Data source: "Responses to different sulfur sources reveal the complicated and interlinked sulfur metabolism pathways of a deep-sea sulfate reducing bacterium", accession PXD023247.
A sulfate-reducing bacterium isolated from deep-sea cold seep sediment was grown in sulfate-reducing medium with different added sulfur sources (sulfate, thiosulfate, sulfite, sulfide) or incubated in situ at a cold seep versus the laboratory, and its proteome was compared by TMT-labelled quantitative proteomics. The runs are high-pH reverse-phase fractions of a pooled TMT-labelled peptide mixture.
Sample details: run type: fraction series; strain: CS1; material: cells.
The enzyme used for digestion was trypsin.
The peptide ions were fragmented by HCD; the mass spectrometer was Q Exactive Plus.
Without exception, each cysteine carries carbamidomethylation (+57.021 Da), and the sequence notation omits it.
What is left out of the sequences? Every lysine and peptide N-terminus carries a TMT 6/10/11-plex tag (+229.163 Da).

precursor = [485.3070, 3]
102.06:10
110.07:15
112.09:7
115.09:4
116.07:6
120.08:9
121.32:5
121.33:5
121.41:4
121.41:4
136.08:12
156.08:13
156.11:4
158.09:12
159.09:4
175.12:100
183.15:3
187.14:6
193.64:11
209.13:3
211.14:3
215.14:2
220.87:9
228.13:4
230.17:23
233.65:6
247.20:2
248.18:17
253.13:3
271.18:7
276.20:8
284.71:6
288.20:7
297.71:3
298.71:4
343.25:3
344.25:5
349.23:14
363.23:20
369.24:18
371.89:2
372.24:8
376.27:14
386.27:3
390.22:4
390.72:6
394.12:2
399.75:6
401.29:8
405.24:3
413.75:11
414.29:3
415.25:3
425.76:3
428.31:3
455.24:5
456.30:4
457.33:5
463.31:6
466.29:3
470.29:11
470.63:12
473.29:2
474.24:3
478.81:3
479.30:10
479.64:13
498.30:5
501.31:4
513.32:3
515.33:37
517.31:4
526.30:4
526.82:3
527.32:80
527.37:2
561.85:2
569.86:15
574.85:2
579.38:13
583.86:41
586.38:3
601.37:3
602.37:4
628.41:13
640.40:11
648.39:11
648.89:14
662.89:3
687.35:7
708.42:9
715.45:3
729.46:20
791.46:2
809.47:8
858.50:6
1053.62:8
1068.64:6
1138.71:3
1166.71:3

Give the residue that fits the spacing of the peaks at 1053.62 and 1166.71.
A residue mass of 113.08, that of leucine or isoleucine (L/I), matches the observed gap of 113.09.

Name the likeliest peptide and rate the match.
RPLETINLIR - very high

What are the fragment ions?
175.12 y1
288.20 y2
401.29 y3
515.33 y4
628.41 y5
729.46 y6
858.50 y7
1068.64 y9
386.27 b1
193.64 b1²⁺
298.71 b3²⁺
363.23 b4²⁺
413.75 b5²⁺
470.29 b6²⁺
1053.62 b7
527.32 b7²⁺
1166.71 b8
583.86 b8²⁺
640.40 b9²⁺
158.09 y1-NH3
271.18 y2-NH3
498.30 y4-NH3
466.29 b2-NH3
233.65 b2-NH3²⁺
579.38 b3-NH3
708.42 b4-NH3
809.47 b5-NH3
405.24 b5-NH3²⁺
574.85 b8-H2O²⁺
1138.71 a8
479.30 precursor-H2O³⁺
479.64 precursor-NH3³⁺
183.15 int(PL-CO)
187.14 int(TI-CO)
211.14 int(PL)
215.14 int(TI)
228.13 int(IN)
102.06 Imm-E
112.09 Imm-R-NH3
230.17 tag ion

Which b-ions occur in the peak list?
b1, b3, b4, b5, b6, b7, b8 and b9.